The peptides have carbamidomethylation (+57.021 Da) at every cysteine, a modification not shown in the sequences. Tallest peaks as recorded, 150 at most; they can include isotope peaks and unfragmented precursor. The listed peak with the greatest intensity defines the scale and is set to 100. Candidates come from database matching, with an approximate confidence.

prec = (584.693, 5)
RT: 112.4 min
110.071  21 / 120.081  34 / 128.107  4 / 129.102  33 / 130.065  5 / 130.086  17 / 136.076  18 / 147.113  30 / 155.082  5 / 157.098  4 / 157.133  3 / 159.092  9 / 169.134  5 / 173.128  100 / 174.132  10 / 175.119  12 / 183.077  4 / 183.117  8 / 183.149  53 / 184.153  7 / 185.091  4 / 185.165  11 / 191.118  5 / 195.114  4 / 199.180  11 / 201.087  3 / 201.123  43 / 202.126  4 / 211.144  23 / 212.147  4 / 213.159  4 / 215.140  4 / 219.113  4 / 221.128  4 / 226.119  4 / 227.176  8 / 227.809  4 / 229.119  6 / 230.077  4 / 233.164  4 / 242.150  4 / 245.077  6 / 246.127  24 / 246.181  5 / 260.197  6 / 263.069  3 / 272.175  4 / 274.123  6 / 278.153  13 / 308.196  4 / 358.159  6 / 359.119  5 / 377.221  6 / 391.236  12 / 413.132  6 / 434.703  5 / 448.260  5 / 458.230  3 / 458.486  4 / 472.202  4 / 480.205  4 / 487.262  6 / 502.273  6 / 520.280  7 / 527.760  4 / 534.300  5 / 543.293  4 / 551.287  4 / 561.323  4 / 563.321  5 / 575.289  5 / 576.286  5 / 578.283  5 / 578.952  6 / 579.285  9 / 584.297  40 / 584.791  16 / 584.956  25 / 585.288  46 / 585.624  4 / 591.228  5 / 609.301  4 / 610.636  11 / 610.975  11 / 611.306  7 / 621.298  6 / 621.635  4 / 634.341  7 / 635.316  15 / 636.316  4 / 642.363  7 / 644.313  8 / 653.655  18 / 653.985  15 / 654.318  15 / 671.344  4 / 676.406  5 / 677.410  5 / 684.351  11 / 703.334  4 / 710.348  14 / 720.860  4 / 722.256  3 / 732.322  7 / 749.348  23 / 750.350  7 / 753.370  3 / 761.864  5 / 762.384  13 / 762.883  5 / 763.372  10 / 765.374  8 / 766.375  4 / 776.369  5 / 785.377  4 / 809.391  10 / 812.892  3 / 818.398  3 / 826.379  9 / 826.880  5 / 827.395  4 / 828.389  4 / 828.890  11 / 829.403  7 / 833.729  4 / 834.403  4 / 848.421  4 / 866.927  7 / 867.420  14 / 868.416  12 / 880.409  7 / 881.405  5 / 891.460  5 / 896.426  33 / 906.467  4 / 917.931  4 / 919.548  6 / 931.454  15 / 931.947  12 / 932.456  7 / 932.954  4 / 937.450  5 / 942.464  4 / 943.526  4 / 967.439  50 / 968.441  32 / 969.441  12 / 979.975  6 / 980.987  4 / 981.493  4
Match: LPPIFAGNKEELIHHMDEVNDELMK
Probability correct: 0.90
Mods: none; Monoisotopic mass: 2918.4307 Da; Bonds covered: 11 of 24; Measured neutral mass: 2918.429 Da; Residues the ladder does not order: L1-P2, F5-E10, E11-E18
Fragment annotation: Imm-H at 110.071, Imm-F at 120.081, y(1)-H2O at 129.102, y(1)-NH3 at 130.086, y(1) at 147.113, a(2) at 183.149, a(2) isotope at 184.153, b(2) at 211.144, b(2) isotope at 212.147, y(2) at 278.153, b(3) at 308.196, int(DEL) at 358.159, int(NDE) at 359.119, y(3) at 391.236, int(NDEL) at 472.202, y(4)-H2O at 502.273, y(4) at 520.280, b(10)^2+ at 534.300, y(6)-NH3 at 732.322, y(6) at 749.348, y(6) isotope at 750.350, b(20)^3+ at 762.384, y(21)^3+ at 833.729, y(7) at 848.421, y(15)-H2O^2+ at 917.931
Apparently also in the isolation window: SISDMWAMVK [z=2] - b(2) at 201.123, y(2) at 246.181, y(3) at 377.221, y(4) at 448.260, y(5) at 634.341, y(6) at 765.374, y(7) at 880.409, y(8) at 967.439

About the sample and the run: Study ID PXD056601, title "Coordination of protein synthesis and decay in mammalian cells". The sample originates from Mus musculus. Enzymatic digestion was performed using trypsin. Spectra were recorded on Orbitrap Exploris 480 using HCD fragmentation.